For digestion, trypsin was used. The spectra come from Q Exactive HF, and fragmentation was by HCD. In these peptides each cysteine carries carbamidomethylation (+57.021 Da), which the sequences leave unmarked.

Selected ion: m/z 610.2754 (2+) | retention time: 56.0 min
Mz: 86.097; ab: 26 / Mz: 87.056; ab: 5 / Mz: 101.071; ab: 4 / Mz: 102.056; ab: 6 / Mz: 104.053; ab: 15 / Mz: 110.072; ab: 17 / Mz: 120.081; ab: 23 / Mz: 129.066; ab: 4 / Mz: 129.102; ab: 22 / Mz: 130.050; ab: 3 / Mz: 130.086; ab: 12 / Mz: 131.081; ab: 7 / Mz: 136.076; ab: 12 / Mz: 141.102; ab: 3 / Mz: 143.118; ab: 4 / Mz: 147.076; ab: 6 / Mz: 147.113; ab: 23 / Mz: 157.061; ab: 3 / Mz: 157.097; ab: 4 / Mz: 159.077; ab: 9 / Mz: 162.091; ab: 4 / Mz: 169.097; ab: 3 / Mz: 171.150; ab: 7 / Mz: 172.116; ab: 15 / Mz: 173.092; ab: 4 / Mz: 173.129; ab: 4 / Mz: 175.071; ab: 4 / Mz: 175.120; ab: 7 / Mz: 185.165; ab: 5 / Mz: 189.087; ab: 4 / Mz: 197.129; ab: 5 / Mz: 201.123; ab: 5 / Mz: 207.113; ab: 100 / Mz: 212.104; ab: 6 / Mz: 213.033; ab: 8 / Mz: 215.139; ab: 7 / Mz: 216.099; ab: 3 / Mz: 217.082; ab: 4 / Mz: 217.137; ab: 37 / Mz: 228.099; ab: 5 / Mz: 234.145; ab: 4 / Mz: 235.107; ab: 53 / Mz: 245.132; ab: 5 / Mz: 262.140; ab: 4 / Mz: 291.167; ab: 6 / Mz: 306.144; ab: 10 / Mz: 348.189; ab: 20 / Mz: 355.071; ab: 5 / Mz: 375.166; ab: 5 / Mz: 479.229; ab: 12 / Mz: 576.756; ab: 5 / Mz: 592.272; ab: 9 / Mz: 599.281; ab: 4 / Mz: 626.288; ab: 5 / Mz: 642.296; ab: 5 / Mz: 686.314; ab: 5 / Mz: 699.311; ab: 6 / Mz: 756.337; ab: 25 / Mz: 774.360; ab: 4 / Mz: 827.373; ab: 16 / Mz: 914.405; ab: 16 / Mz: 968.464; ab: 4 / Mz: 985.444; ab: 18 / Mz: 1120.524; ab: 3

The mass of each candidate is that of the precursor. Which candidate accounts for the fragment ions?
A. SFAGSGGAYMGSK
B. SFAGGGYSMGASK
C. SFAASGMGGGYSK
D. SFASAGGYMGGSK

D

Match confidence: high
Matched peaks: 207.113 [a2] | 235.107 [b2] | 756.337 [y8] | 120.081 [F immonium] | 147.113 [y1] | 129.102 [y1-H2O] | 348.189 [y4] | 985.444 [y11] | 827.373 [y9] | 914.405 [y10] | 104.053 [M immonium] | 136.076 [Y immonium] | 130.086 [y1-NH3] | 479.229 [y5] | 306.144 [b3] | 159.077 [int AS] | 131.081 [int AS-CO] | 699.311 [y7] | 291.167 [y3] | 375.166 [b4-H2O] | 642.296 [y6] | 101.071 [int AG-CO] | 129.066 [int AG] | 234.145 [y2] | 216.099 [int SAG]